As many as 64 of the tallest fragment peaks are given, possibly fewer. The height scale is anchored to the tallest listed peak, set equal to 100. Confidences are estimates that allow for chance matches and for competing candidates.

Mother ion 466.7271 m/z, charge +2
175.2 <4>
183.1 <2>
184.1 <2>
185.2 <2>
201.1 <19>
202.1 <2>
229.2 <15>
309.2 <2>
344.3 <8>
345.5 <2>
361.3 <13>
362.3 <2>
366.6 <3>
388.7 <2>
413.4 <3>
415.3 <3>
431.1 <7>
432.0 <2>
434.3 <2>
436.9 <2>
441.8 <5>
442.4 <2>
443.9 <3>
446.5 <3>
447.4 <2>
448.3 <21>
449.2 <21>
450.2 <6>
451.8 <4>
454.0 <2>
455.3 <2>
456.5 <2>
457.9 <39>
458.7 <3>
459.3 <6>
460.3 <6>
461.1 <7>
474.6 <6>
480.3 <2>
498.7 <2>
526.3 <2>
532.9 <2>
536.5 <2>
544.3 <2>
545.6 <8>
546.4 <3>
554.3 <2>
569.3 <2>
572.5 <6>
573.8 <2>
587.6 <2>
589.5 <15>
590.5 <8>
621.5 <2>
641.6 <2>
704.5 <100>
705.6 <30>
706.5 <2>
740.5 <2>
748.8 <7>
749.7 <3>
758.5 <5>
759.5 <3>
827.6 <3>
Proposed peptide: DLDDLWR
Match confidence: 0.95
Modified residues: none
Elemental formula: C41H61N11O14
Explained intensity: 57%
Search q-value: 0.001
Precursor neutral mass: 931.440 Da
Order taken from the database: D1-L2
Matched peaks: {"y1": 175.2, "a2": 201.1, "b2": 229.2, "b3": 344.3, "y2": 361.3, "y2 M+1": 362.3, "parent-H2O²⁺": 457.9, "b4": 459.3, "b5-H2O": 554.3, "y4": 589.5, "y5": 704.5, "y5 M+1": 705.6, "b6-H2O": 740.5, "b6": 758.5, "b6 M+1": 759.5}

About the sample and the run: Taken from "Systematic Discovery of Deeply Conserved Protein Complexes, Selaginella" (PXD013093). The analysed material came from Selaginella moellendorffii. Co-fractionation mass spectrometry of a native protein extract from the spike moss Selaginella moellendorffii to discover conserved protein complexes. One extract from green tissue was separated by size exclusion chromatography and by a triple-column ion exchange series, and each fraction was analysed by LC-MS/MS. Sample details: run type: fraction series; material: green tissue; extract: native protein extract, size exclusion chromatography; fraction: SEC fraction 12. Proteins were digested with trypsin. The mass spectrometer was Orbitrap Fusion Lumos. MS2 resolution: low (0.5 m/z tolerance).